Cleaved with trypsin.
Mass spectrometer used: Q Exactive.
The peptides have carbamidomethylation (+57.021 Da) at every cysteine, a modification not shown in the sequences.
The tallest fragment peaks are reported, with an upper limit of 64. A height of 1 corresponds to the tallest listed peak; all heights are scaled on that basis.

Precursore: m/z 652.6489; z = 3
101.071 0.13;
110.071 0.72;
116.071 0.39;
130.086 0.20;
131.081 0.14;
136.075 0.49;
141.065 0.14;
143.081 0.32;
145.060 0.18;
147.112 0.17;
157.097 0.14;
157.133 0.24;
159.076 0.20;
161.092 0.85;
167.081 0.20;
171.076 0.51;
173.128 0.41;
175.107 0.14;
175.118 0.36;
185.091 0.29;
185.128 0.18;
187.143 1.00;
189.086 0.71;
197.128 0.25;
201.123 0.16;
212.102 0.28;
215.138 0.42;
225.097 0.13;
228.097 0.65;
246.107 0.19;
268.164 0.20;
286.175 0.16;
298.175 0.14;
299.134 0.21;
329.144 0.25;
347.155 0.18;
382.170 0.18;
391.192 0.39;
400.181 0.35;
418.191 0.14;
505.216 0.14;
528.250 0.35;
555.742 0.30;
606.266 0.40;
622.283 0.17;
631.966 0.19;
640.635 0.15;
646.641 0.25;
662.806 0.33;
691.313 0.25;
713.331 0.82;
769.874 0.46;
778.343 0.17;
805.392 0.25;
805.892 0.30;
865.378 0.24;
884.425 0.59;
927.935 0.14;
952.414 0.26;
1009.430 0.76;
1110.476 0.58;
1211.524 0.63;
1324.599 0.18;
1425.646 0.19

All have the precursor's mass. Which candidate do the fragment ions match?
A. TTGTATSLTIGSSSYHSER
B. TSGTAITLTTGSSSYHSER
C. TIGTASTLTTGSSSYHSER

TSGTAITLTTGSSSYHSER, choice B.

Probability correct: 0.99
Annotated peaks: y1+ = 175.118 | y3+ = 391.192 | y4+ = 528.250 | y5+ = 691.313 | y6+ = 778.343 | y7+ = 865.378 | y8+ = 952.414 | y9+ = 1009.430 | y9++ = 505.216 | y10+ = 1110.476 | y10++ = 555.742 | y11+ = 1211.524 | y11++ = 606.266 | y12+ = 1324.599 | y12++ = 662.806 | y13+ = 1425.646 | y13++ = 713.331 | y14++ = 769.874 | y15++ = 805.392 | y17++ = 884.425 | y18++ = 927.935 | b2+ = 189.086 | b3+ = 246.107 | b4+ = 347.155 | b5+ = 418.191 | b2-H2O+ = 171.076 | b3-H2O+ = 228.097 | b4-H2O+ = 329.144 | b5-H2O+ = 400.181 | a2+ = 161.092 | precursor-H2O+++ = 646.641 | int(GT-CO) = 131.081 | int(GT-H2O) = 141.065 | int(SG) = 145.060 | int(AI-CO) = 157.133 | int(GT) = 159.076 | int(AI) = 185.128 | int(IT-CO) = 187.143 | int(IT-H2O) = 197.128 | int(IT) = 215.138 | int(HS) = 225.097 | int(TAI-H2O) = 268.164 | int(TAI) = 286.175 | immonium H = 110.071 | immonium Y = 136.075 | y15++ isotope = 805.892